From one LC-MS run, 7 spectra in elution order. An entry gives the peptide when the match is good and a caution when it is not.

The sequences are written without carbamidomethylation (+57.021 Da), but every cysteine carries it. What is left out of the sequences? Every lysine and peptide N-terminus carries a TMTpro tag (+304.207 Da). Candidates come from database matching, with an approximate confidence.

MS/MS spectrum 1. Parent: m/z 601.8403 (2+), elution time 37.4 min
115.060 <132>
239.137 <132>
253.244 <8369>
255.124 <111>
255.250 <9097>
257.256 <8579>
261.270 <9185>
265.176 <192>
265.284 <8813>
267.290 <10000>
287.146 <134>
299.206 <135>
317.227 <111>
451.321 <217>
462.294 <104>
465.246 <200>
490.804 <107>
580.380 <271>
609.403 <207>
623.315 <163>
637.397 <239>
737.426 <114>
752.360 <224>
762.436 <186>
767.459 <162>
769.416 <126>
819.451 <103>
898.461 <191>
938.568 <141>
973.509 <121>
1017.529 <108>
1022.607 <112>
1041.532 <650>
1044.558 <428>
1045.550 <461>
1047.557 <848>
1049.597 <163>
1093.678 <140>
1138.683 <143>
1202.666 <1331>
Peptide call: no confident match

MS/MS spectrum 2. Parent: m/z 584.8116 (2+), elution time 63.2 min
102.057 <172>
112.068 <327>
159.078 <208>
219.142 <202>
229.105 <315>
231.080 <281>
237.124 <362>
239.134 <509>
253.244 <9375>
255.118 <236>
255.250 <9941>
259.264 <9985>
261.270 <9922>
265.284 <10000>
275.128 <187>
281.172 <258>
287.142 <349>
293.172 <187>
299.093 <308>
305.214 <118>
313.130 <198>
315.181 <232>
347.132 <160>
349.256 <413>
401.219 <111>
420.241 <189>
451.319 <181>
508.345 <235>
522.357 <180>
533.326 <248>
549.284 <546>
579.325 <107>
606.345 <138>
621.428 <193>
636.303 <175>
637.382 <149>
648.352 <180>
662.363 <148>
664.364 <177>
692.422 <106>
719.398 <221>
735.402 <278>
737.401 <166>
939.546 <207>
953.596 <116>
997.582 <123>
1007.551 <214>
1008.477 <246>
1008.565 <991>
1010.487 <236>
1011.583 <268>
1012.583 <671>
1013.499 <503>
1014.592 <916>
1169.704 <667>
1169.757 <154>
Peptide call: not identified

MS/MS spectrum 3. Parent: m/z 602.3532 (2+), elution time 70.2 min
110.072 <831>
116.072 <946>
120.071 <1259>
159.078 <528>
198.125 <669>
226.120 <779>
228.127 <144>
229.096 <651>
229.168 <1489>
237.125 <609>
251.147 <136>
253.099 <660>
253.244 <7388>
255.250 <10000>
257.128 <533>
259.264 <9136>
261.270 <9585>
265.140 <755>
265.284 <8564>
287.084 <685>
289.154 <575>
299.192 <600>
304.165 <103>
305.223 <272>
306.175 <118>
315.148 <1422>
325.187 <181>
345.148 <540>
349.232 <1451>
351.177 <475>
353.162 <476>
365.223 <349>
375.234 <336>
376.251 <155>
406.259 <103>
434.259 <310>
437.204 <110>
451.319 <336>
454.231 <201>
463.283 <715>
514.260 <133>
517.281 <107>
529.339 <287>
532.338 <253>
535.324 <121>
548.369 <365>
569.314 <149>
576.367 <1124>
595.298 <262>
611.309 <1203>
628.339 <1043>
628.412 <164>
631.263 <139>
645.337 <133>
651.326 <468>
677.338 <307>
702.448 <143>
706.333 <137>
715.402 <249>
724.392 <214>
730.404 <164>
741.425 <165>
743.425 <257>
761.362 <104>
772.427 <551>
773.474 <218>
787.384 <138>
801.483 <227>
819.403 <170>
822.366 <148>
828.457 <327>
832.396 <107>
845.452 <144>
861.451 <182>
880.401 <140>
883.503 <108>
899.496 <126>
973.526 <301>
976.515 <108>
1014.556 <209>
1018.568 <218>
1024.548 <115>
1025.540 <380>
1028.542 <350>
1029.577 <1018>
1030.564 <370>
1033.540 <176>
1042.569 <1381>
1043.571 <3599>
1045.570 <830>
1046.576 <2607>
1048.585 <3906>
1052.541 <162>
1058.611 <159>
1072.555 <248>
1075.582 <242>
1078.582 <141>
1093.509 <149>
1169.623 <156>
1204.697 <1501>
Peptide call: not identified

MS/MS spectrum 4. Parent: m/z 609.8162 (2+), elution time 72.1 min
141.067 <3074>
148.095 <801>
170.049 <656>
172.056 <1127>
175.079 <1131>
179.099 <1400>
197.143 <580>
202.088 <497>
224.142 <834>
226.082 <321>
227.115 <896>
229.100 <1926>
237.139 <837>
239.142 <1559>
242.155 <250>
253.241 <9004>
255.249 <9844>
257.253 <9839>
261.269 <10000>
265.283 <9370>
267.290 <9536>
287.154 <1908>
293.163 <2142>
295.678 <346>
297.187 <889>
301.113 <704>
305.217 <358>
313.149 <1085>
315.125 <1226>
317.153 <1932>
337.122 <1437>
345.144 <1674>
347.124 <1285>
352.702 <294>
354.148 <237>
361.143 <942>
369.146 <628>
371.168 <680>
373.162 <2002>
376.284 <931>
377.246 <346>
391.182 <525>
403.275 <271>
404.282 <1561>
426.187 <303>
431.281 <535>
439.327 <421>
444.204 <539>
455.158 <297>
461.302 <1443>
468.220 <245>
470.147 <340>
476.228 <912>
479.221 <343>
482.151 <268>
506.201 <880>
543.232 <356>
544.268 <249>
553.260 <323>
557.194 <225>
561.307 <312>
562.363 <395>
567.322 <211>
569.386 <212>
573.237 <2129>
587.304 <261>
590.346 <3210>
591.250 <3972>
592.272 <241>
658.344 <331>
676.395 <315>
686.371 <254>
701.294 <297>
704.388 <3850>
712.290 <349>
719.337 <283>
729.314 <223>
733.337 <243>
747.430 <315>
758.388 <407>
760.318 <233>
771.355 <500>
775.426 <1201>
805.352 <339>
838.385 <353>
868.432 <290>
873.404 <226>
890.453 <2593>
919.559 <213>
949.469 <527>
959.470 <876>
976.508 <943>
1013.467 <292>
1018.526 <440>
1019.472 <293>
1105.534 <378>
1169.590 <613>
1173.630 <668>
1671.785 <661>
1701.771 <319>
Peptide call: unknown

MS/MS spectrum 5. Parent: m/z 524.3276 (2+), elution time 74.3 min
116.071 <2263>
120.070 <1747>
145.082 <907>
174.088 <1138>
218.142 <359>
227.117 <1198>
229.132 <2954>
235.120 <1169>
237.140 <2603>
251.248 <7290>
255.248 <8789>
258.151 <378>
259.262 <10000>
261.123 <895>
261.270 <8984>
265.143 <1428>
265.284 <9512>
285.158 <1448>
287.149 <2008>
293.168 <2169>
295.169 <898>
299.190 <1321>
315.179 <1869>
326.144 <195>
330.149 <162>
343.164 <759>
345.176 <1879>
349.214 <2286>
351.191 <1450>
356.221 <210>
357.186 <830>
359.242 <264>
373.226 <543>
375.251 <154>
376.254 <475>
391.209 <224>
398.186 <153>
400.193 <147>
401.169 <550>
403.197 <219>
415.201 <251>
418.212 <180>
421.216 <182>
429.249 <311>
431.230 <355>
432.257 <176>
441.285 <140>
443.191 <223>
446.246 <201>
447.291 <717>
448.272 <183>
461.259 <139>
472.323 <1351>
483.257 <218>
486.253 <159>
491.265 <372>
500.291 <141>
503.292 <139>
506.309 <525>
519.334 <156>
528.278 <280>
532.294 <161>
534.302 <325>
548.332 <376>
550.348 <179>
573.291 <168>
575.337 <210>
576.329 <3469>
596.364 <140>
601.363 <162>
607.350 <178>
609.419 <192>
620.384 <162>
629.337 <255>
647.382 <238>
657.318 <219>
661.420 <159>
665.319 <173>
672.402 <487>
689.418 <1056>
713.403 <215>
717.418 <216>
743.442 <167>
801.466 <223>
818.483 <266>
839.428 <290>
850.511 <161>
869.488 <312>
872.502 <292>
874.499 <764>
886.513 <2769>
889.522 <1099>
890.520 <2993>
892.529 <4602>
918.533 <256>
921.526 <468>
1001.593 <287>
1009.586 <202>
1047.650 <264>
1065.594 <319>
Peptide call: no confident match

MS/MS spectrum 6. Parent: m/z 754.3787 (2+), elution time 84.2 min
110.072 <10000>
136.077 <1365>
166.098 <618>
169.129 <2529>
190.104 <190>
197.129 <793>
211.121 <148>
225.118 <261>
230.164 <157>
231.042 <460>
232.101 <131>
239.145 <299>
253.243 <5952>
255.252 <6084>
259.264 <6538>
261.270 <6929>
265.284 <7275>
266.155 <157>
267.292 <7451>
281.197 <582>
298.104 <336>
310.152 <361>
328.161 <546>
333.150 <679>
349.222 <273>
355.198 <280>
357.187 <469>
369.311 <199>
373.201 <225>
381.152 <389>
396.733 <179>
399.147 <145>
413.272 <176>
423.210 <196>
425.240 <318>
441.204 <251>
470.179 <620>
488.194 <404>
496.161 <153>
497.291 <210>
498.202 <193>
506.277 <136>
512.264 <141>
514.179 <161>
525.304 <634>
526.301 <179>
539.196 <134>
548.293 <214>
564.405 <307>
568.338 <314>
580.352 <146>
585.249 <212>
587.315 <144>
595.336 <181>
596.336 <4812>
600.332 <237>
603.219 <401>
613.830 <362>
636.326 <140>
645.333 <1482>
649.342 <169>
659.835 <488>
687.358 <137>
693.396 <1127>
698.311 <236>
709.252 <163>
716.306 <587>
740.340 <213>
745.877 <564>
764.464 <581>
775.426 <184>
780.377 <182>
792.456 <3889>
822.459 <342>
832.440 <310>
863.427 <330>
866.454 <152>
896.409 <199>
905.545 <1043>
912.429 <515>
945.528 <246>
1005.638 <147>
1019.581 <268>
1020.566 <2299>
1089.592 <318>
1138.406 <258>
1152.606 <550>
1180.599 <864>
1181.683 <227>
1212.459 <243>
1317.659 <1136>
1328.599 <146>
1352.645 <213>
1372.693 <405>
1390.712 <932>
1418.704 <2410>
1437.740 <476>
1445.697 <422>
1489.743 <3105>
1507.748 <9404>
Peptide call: unassigned

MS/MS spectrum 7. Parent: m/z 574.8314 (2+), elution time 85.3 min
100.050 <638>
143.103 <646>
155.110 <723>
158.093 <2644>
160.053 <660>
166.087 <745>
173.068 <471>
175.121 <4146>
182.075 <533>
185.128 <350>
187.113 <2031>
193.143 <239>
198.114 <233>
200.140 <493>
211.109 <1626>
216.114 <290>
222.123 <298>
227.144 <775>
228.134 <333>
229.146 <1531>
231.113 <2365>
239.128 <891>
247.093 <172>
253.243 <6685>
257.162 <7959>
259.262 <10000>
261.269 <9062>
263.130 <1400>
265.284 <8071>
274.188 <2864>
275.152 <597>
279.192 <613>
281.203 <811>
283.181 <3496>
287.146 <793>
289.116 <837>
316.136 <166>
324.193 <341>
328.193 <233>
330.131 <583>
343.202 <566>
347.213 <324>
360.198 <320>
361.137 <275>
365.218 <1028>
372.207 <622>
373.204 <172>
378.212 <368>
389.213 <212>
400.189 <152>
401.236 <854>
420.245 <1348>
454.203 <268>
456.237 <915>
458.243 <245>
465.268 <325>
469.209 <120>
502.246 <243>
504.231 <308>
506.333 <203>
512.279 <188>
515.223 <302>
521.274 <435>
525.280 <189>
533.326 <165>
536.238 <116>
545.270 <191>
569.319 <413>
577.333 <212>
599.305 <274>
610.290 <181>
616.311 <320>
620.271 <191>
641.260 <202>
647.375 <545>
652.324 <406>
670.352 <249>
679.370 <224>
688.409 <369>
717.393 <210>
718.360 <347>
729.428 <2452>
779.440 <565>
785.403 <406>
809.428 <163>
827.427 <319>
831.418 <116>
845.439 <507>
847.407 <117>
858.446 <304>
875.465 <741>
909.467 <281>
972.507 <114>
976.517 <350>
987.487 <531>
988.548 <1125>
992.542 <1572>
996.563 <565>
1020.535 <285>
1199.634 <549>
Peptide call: DLNIDVR, probability 70%
Interpreted peaks:
mz,ion
158.093,y1-NH3
175.121,y1
257.162,y2-NH3
274.188,y2
365.218,y6 2+
389.213,y3
420.245,b1
533.326,b2
599.305,y5-NH3
647.375,b3
729.428,y6
858.446,b5-NH3
875.465,b5

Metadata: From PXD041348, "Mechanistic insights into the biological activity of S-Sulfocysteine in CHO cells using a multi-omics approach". The sample was obtained from Cricetulus griseus. Sample conditions: run type: fraction series; strain: CHO-K1 GS; material: cells; extract: tryptic peptides, high pH reversed-phase fraction; fraction: fraction 2. Proteolysis: trypsin. MS instrument: timsTOF Pro.